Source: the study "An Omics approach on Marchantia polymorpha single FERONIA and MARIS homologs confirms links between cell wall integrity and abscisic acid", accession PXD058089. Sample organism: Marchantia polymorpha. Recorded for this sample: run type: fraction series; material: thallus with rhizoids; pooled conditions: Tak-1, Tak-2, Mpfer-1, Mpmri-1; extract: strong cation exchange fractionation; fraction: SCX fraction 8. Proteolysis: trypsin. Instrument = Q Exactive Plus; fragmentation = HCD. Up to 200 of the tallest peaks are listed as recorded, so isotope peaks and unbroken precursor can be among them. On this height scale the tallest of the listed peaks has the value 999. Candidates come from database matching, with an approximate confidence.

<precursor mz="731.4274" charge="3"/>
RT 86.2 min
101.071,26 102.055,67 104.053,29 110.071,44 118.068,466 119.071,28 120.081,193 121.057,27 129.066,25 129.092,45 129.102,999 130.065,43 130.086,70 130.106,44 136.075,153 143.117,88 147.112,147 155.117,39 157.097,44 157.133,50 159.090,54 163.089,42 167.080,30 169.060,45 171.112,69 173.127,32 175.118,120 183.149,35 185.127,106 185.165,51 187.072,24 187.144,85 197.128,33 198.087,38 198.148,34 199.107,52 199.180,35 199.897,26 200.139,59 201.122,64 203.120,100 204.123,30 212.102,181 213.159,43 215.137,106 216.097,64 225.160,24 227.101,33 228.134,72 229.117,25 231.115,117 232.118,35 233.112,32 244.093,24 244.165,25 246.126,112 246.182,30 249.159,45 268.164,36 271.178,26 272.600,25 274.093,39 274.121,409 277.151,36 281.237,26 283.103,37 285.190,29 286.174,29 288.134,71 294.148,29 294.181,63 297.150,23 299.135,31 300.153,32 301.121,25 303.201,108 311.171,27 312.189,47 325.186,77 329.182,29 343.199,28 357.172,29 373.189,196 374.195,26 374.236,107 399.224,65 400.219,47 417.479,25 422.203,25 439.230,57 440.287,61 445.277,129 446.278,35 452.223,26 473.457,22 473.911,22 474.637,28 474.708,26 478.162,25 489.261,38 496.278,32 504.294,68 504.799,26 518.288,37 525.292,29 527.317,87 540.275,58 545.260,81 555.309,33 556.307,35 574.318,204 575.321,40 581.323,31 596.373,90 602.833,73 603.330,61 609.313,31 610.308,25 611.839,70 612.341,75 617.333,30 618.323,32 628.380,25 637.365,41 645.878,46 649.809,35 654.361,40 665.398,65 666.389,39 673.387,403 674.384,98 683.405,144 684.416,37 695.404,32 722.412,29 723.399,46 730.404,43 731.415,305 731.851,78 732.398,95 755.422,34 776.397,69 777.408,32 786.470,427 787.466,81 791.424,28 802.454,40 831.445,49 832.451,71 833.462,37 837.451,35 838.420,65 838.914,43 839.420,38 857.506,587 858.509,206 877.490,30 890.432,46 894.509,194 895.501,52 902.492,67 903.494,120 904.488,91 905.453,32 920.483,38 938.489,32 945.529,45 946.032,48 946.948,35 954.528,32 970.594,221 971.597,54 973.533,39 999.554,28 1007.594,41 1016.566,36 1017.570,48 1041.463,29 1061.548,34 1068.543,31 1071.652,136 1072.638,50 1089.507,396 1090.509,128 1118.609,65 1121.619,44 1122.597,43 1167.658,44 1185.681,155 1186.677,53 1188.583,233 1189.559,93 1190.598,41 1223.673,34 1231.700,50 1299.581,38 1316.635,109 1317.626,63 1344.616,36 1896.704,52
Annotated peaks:
101.071,AG-CO internal
102.055,imm(E)
129.066,AG internal
129.102,a2
130.086,y1-NH3
130.106,a2 13C
147.112,y1
157.097,b2
157.133,LA-CO internal
171.112,PT-CO internal
173.127,LS-CO internal
185.127,LA internal
185.165,LV-CO internal
187.144,TL-CO internal
197.128,TL-H2O internal
198.087,NT-H2O internal
199.107,PT internal
200.139,NL-CO internal
201.122,LS internal
212.102,PN internal
213.159,LV internal
215.137,TL internal
216.097,NT internal
228.134,NL internal
229.117,VE internal
246.182,y2
268.164,b3-NH3
285.190,b3
286.174,y3-NH3
294.181,PTL-H2O internal
299.135,SPN internal
300.153,VEA internal
303.201,y3
311.171,LNT-H2O internal
312.189,PTL internal
325.186,PNL internal
329.182,LNT internal
374.236,y4
399.224,PTLS internal
400.219,NTLA internal
439.230,PNLN internal
440.287,KPTL internal
445.277,y5
446.278,y5 13C
496.278,PTLSP internal
504.294,b10^2
504.799,b10^2 13C
527.317,y11-H2O^2
540.275,PNLNT internal
556.307,y6-H2O
574.318,y6
575.321,y6 13C
596.373,b6
602.833,b12-H2O^2
603.330,b12-H2O^2 13C
611.839,b12^2
612.341,b12^2 13C
665.398,b7-H2O
666.389,b7-NH3
673.387,y7
674.384,y7 13C
683.405,b7
755.422,y15^2
786.470,y8
787.466,y8 13C
857.506,y9
858.509,y9 13C
877.490,b9-NH3
894.509,b9
945.529,b19^2
946.032,b19^2 13C
954.528,y19^2
970.594,y10
971.597,y10 13C
1007.594,b10
1071.652,y11
1121.619,b11
1167.658,y12-H2O
1185.681,y12
1186.677,y12 13C
Best candidate: GVKPTLSPNLNTLALVEAAGVK [high, 99%]
Modified residues: none | Error: +1.3 ppm | Share of listed intensity explained: 51% | Cleavages seen: 17 of 21 | Stretches of unproven order: G1-V2, P4-L6, P8-N9